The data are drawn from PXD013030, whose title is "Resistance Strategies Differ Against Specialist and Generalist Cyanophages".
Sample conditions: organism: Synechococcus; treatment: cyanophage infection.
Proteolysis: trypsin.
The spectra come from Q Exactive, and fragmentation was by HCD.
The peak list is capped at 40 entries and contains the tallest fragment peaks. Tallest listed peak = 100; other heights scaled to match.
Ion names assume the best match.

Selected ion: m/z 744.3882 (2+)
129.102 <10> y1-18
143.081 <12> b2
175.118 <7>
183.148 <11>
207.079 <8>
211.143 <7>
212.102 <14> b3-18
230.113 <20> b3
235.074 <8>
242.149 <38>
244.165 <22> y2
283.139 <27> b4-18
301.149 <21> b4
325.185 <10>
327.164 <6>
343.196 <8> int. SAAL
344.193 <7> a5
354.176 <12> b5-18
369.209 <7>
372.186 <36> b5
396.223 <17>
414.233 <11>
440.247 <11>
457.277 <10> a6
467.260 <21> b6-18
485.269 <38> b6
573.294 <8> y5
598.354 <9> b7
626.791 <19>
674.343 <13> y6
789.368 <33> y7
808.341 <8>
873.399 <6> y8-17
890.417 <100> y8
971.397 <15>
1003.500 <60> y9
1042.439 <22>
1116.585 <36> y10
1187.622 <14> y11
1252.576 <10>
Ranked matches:
* AASAALITN(+0.98)TNSQPK, probability 0.98
Mods: deamidation on N9; Molecular formula: C62H106N18O24; Share of listed intensity explained: 72%; Bonds covered: 10 of 14; Measured neutral mass: 1486.762 Da